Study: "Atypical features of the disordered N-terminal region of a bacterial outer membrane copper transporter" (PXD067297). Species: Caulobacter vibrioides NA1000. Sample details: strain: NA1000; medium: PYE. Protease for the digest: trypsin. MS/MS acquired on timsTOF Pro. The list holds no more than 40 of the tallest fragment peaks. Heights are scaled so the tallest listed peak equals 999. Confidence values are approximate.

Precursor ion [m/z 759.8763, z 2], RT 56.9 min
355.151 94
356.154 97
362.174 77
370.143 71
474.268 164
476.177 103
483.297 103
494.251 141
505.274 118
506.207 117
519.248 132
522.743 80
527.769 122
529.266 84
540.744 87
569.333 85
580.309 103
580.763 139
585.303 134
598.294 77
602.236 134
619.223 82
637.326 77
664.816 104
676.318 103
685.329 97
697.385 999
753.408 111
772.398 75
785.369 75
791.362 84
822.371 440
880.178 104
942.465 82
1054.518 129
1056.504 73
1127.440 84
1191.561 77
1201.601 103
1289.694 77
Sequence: DVLQQLPMEFAVE
Assignment confidence: likely
Alternative assignments: -
Observed mass: 1517.738 Da
Fragment assignments: [(822.37, "y7"), (1191.56, "y10"), (697.39, "b6"), (1054.52, "b9"), (1201.60, "b10")]